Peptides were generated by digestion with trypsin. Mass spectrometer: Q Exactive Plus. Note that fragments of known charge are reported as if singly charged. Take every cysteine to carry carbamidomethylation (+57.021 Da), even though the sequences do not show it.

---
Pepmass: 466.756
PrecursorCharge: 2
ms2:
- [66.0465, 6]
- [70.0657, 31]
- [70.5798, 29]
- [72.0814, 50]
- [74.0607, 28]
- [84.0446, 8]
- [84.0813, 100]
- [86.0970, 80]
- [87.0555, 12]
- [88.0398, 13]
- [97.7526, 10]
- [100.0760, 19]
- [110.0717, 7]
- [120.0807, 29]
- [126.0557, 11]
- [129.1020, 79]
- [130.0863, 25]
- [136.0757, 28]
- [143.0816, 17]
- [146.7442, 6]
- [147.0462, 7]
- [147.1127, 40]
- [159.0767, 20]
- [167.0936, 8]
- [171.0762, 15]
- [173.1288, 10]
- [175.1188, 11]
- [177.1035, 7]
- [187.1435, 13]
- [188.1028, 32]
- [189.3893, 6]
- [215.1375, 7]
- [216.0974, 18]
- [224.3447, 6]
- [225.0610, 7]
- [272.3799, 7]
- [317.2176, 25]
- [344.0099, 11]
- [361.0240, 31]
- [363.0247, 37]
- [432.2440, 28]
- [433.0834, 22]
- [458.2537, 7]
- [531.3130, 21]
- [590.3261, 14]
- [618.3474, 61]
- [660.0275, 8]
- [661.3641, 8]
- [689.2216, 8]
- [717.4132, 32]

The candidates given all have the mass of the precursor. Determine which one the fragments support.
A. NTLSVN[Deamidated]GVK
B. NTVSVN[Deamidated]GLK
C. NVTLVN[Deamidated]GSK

Answer: B (NTVSVN[Deamidated]GLK). Ion types: b and y; matched: 3 for A, 7 for B and 2 for C.

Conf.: firm
Matched peaks: 72.0814 [imm. V] | 74.0607 [imm. T] | 84.0813 [imm. K-NH3] | 86.0970 [imm. L/I] | 87.0555 [a(1)+] | 129.1020 [y(1)-H2O+] | 130.0863 [y(1)-NH3+] | 147.1127 [y(1)+] | 188.1028 [a(2)+] | 216.0974 [b(2)+] | 317.2176 [y(3)+] | 432.2440 [y(4)+] | 531.3130 [y(5)+] | 618.3474 [y(6)+] | 717.4132 [y(7)+]